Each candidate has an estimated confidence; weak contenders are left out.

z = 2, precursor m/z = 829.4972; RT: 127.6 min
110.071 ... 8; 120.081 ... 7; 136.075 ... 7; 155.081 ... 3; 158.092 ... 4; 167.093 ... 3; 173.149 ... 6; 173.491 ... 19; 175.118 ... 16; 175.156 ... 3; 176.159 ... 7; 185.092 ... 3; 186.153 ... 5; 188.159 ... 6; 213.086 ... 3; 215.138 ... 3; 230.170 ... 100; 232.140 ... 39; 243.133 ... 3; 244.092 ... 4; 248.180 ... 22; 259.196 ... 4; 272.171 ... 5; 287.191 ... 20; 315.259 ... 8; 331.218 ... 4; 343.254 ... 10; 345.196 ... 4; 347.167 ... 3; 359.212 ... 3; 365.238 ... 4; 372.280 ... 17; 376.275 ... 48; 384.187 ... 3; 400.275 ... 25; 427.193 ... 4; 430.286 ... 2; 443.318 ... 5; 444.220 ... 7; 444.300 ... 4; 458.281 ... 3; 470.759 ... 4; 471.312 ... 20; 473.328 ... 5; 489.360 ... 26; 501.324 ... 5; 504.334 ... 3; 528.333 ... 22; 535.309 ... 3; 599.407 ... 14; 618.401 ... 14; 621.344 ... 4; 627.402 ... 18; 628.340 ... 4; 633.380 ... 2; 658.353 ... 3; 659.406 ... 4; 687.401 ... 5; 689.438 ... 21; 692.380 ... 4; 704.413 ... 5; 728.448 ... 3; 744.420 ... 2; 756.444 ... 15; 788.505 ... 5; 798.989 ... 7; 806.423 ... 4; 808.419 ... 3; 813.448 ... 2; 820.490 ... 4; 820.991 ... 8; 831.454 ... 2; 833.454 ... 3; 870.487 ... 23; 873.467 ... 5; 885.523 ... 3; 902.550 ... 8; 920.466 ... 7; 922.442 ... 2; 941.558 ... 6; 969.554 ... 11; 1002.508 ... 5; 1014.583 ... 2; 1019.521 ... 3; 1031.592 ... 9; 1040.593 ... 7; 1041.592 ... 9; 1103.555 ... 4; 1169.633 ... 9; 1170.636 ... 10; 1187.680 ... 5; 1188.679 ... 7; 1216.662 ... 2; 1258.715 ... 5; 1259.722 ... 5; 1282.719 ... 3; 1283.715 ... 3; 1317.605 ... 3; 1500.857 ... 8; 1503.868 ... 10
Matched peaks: 376.275 (y(1) +K(tmt)), 489.360 (y(2) +L), 618.401 (y(3) +E), 689.438 (y(4) +A), 788.505 (y(5) +V), 902.550 (y(6) +N), 1031.592 (y(7) +E), 1187.680 (y(9) +GV), 1258.715 (y(10) +A), 287.191 (b(1) +(tmt)-G), 400.275 (b(2) +L), 471.312 (b(3) +A), 528.333 (b(4) +G), 627.402 (b(5) +V), 756.444 (b(6) +E), 870.487 (b(7) +N), 969.554 (b(8) +V), 1040.593 (b(9) +A), 1169.633 (b(10) +E), 1282.719 (b(11) +L), 885.523 (y(6)-NH3), 621.344 (y(10)-NH3 2+), 259.196 (a(1)), 372.280 (a(2)), 443.318 (a(3)), 599.407 (a(5)), 728.448 (a(6)), 941.558 (a(8)), 820.490 (parent-H2O 2+), 820.991 (parent-NH3 2+), 215.138 (internal-EL-CO), 243.133 (internal-EL), 244.092 (internal-EN), 230.170 (cleaved tag), 1041.592 (b(9) isotope), 1170.636 (b(10) isotope), 1188.679 (y(9) isotope), 1259.722 (y(10) isotope), 1283.715 (b(11) isotope)
Shortlist:
1) (tmt)-GLAGVENVAELK(tmt), 0.99
Molecular formula: C68[13C]8H130N16[15N]2O22; Precursor error: -1.1 ppm; Share of listed intensity explained: 60%; Backbone bonds with an ion: 11 of 11; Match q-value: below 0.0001; Residues whose order the peaks leave open: none
Probably co-isolated: (tmt)-ITGWGEETLPDGR (2+, m/z 830.43): 175.118 (y(1)), 232.140 (y(2)), 347.167 (y(3)), 444.220 (y(4)), 444.300 (b(2)), 501.324 (b(3)), 658.353 (y(6)), 687.401 (b(4)), 744.420 (b(5)), 873.467 (b(6)), 1002.508 (b(7)), 1103.555 (b(8)), 1317.605 (y(12))

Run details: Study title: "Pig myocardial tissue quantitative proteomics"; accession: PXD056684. The material is from Sus scrofa domesticus. Sample conditions: strain: Large White; material: myocardial tissue. Protease used: trypsin. Recorded with HCD fragmentation (instrument: Orbitrap Fusion).